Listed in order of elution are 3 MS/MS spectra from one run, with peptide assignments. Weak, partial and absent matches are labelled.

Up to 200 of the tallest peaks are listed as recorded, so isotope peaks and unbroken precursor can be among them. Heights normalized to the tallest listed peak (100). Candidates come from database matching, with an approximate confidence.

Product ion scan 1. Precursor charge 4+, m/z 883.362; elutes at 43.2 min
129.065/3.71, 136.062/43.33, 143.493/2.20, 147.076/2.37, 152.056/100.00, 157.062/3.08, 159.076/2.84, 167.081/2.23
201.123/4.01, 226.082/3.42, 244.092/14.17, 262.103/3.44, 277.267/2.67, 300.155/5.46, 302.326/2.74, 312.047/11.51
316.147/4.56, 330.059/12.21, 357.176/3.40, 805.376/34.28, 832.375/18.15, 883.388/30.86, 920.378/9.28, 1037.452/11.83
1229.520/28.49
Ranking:
* SSSLDALDADS[Phospho]EGEGHSEPSHIC[Carbamidomethyl]YTPGSQSSSR: 35%
* SS[Phospho]SLDALDADSEGEGHSEPSHIC[Carbamidomethyl]YTPGSQSSSR: 5%
* S[Phospho]SSLDALDADSEGEGHSEPSHIC[Carbamidomethyl]YTPGSQSSSR: 5%
Too few site-determining ions to place the modification firmly.
Ion assignments under the best match: 805.38 (y8); 1229.52 (y11); 832.38 (y15++); 244.09 (b3-H2O); 1037.45 (y19++); 300.16 (int. LDA); 316.15 (int. SLD); 262.10 (b3); 357.18 (b4-H2O); 157.06 (b2-H2O); 147.08 (a2)

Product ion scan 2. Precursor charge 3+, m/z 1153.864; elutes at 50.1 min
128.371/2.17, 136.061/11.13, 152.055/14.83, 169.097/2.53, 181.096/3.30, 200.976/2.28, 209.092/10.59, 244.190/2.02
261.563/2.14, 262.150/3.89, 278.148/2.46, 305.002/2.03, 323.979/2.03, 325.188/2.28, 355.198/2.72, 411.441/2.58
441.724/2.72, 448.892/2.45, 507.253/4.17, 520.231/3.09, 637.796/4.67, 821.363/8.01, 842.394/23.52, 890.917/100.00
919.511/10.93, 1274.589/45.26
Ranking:
* APVSSTESVIQSNT[Phospho]PTPPPSQPLNETAEEESR: 35%
* APVSS[Phospho]TESVIQSNTPTPPPSQPLNETAEEESR: 15%
* APVSSTES[Phospho]VIQSNTPTPPPSQPLNETAEEESR: 15%
* APVSSTESVIQSNTPT[Phospho]PPPSQPLNETAEEESR: 10%
Too few site-determining ions to place the modification firmly.
Ion assignments under the best match: 890.92 (y16++); 1274.59 (y11); 842.39 (y15++); 821.36 (y7); 637.80 (y11++); 507.25 (int. PPPSQ); 262.15 (y2); 520.23 (y4); 355.20 (b4); 169.10 (b2); 325.19 (int. PLN)

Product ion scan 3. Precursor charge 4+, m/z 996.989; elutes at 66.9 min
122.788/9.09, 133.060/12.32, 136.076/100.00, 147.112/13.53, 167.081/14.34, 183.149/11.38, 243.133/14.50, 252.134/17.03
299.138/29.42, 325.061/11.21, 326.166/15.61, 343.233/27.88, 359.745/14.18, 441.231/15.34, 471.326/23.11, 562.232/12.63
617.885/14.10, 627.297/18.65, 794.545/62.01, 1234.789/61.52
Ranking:
* YYPTAEEVYGPEVET[Phospho]IVQEEDTQPLTEPIIKPVK: 15%
* YYPT[Phospho]AEEVYGPEVETIVQEEDTQPLTEPIIKPVK: 15%
* YYPTAEEVYGPEVETIVQEEDT[Phospho]QPLTEPIIKPVK: 10%
* YYPTAEEVY[Phospho]GPEVETIVQEEDTQPLTEPIIKPVK: 10%
Too few site-determining ions to place the modification firmly.
Ion assignments under the best match: 136.08 (imm Y); 794.55 (y7); 299.14 (a2); 343.23 (y3); 471.33 (y4); 627.30 (int. PTAEEV); 441.23 (int. PLTE); 617.89 (y11++); 147.11 (y1)

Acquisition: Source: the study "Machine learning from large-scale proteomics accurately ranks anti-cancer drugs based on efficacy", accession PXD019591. The sample was obtained from Homo sapiens. Sample details: material: cancer cell line. Cleavage enzyme: trypsin. Spectra from Q Exactive Plus.